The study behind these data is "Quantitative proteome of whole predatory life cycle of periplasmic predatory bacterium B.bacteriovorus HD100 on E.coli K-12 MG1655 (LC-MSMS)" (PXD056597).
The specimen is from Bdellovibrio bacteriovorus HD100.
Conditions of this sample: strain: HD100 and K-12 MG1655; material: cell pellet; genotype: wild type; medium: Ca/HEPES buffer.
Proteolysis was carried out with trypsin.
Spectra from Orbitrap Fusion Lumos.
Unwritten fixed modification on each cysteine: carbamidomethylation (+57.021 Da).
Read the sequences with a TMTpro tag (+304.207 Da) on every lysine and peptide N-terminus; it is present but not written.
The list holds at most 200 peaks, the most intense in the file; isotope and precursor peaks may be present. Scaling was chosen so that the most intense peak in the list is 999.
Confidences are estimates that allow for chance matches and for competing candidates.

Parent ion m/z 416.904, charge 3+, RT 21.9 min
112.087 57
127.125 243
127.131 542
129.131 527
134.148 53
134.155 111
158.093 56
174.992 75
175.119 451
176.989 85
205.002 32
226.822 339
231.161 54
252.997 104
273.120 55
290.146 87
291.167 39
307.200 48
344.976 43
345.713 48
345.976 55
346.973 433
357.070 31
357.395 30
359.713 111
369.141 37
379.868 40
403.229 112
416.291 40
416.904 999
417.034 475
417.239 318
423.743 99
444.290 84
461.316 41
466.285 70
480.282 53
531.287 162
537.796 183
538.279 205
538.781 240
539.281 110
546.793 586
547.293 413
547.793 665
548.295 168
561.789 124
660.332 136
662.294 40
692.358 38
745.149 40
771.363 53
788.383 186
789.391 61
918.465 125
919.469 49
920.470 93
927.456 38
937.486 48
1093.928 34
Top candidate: RQEQLDR
Estimated probability: 98%
Modified residues: only the fixed ones | Elemental formula: C45[13C]7H90N16[15N]2O17 | Cleavages seen: 6 of 6
Identified fragments: [(175.119, "y1"), (290.146, "y2"), (403.229, "y3"), (531.287, "y4"), (660.332, "y5"), (788.383, "y6"), (461.316, "b1"), (231.161, "b1++"), (359.713, "b3++"), (423.743, "b4++"), (480.282, "b5++"), (537.796, "b6++"), (158.093, "y1-NH3"), (273.120, "y2-NH3"), (771.363, "y6-NH3"), (416.904, "precursor+++"), (112.087, "imm(R-NH3)"), (127.125, "reporter"), (127.131, "reporter"), (129.131, "reporter"), (134.148, "reporter"), (134.155, "reporter"), (417.239, "precursor+++ 13C"), (789.391, "y6 13C")]